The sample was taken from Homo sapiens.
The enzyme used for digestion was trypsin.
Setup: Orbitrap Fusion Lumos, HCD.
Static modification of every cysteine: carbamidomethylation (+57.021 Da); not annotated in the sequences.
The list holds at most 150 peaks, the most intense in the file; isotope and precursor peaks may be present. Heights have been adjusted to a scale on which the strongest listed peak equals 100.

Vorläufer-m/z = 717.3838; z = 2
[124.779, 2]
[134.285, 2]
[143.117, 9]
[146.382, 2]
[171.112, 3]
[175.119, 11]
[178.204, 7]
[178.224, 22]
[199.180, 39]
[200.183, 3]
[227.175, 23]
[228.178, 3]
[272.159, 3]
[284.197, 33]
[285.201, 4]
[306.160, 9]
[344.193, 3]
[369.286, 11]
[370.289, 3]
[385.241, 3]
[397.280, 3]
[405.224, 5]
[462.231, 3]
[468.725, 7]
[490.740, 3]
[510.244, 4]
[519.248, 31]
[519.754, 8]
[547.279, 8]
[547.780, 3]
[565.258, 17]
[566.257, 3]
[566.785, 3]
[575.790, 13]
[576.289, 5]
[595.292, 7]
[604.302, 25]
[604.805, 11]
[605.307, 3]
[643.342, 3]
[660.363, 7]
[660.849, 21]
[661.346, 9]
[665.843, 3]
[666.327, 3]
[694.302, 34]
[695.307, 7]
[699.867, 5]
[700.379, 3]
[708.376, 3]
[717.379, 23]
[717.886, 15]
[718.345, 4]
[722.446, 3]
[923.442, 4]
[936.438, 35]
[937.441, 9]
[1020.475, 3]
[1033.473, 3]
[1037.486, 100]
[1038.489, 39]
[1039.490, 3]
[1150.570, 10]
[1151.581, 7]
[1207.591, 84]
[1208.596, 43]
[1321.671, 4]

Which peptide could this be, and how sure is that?
LLGITK(+114.04)ECVMR [high, 99%]

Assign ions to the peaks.
175.119: y1, 306.160: y2, 405.224: y3, 565.258: y4, 694.302: y5, 936.438: y6, 468.725: y6 2+, 1037.486: y7, 519.248: y7 2+, 1150.570: y8, 575.790: y8 2+, 1207.591: y9, 604.302: y9 2+, 227.175: b2, 284.197: b3, 397.280: b4, 510.244: y7-H2O 2+, 566.785: y8-H2O 2+, 595.292: y9-H2O 2+, 199.180: a2, 369.286: a4, 708.376: parent-H2O 2+, 717.379: parent 2+, 143.117: int. LG-CO, 171.112: int. LG, 272.159: int. GIT, 344.193: int. TK(+114.04), 200.183: a2 13C, 228.178: b2 13C, 285.201: b3 13C, 370.289: a4 13C, 519.754: y7 2+ 13C, 566.257: y4 13C, 576.289: y8 2+ 13C, 604.805: y9 2+ 13C, 605.307: y9 2+ 13C2, 695.307: y5 13C, 717.886: parent 2+ 13C, 937.441: y6 13C, 1038.489: y7 13C, 1039.490: y7 13C2, 1151.581: y8 13C, 1208.596: y9 13C